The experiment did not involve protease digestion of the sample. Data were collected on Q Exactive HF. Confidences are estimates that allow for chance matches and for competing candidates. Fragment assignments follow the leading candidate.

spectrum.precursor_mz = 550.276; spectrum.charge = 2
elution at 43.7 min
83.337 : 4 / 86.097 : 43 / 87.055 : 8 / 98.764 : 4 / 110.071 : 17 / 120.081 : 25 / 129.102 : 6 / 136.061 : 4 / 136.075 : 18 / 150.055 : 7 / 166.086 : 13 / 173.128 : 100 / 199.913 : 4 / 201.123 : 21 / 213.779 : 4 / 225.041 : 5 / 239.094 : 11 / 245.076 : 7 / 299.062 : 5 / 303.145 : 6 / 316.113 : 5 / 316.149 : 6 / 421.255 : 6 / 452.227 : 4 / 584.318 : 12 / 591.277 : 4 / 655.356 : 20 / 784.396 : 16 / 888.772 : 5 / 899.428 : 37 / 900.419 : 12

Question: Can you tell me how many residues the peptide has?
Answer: The peptide is 9 residues long.

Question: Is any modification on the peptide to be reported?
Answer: No, none to report.

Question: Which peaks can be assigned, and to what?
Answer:
y3+ +RFV: 421.255
y4+ +Y: 584.318
y5+ +A: 655.356
y6+ +E: 784.396
y7+ +D: 899.428
b2+ +SL: 201.123
b3+ +D: 316.149
a2+: 173.128
int(DE): 245.076
int(DEA): 316.113
imm(L/I): 86.097
imm(F): 120.081
imm(Y): 136.075

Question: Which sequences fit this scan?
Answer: {"SLDEAYRFV": "99%"}

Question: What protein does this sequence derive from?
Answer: Dual specificity protein phosphatase 16 (DUSP16, Q9BY84), residues 266 to 274.